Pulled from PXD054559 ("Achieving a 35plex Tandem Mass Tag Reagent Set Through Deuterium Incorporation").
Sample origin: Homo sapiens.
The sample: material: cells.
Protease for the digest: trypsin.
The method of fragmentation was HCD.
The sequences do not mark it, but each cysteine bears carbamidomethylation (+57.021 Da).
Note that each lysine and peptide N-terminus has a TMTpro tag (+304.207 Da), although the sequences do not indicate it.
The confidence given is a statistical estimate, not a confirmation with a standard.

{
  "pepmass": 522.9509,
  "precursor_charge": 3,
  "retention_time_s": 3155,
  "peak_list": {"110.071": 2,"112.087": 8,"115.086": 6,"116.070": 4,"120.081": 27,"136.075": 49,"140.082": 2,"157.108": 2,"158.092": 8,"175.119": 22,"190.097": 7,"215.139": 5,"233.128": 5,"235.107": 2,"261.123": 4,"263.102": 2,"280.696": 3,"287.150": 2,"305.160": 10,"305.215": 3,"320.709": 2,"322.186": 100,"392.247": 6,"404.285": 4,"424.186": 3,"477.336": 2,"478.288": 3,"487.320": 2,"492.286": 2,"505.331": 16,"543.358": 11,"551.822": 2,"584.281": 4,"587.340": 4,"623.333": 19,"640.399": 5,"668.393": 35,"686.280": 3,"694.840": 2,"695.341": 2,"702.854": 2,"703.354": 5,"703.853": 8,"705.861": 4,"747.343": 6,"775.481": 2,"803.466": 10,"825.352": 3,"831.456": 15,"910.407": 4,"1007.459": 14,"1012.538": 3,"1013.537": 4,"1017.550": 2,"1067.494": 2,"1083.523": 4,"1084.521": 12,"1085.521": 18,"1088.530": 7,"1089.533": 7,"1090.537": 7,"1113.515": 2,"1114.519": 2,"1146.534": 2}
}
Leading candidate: VRPYYFDFR
Certainty: 0.99
Also possible: -
Mods: only the fixed ones; Elemental formula: C70[13C]7H108N16[15N]2O17; Error: -0.4 ppm; Bond coverage: 7 of 8; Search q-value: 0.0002; Source protein: Pseudouridylate synthase RPUSD2 (RPUSD2, Q8IZ73); Organism: Homo sapiens; Measured neutral mass: 1565.831 Da; Order taken from the database: F6-D7
Peak assignments: y(1) (175.119) | y(2) (322.186) | y(4) (584.281) | y(5) (747.343) | y(6) (910.407) | y(7) (1007.459) | b(1) (404.285) | b(2)^2 (280.696) | b(5)^2 (492.286) | b(7)^2 (623.333) | y(1)-H2O (157.108) | y(1)-NH3 (158.092) | y(2)-NH3 (305.160) | y(8)-NH3 (1146.534) | b(2)-NH3 (543.358) | b(3)-NH3^2 (320.709) | b(4)-NH3 (803.466) | int. PY-CO (233.128) | int. FD-CO (235.107) | int. PY (261.123) | int. FD (263.102) | int. PYY (424.186) | int. PYYFD (686.280) | imm(R-NH3) (112.087) | imm(F) (120.081) | imm(Y) (136.075) | cleaved tag (305.215)